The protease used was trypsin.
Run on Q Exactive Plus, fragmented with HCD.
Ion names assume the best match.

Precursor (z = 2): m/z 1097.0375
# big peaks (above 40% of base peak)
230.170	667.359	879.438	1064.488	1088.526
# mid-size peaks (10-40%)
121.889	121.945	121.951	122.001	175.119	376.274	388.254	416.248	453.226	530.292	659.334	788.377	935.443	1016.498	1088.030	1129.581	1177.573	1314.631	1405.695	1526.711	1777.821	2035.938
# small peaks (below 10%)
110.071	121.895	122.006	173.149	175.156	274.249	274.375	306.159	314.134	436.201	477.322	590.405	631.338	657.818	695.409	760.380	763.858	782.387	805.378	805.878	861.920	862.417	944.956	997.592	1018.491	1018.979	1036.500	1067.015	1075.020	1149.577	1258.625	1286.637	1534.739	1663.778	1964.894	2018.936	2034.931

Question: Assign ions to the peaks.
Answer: 667.359 y5, 879.438 y7, 230.170 intact tag, 1088.526 p-NH3^2+, 1064.488 b6, 1177.573 b7, 1314.631 b8, 175.119 y1, 416.248 b1, 788.377 b4, 1016.498 y8, 659.334 b3, 1129.581 y9, 1526.711 b10, 1088.030 p-H2O^2+, 530.292 b2, 388.254 a1, 935.443 b5, 1405.695 y11, 1777.821 y14, 453.226 y3, 862.417 y7-NH3, 1286.637 a8, 1534.739 y12, 306.159 y2, 631.338 a3, 1258.625 y10, 760.380 a4, 110.071 H immonium, 2018.936 b14, 782.387 y6, 1663.778 y13, 1036.500 a6, 657.818 b8^2+, 805.878 b11-H2O^2+ isotope, 861.920 b12-H2O^2+, 1149.577 a7, 314.134 PDT internal, 805.378 b11-H2O^2+, 436.201 y3-NH3, 763.858 b10^2+

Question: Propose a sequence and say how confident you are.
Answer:
- [TMT6plex]-WNEEFELHPDTIFMR: 99%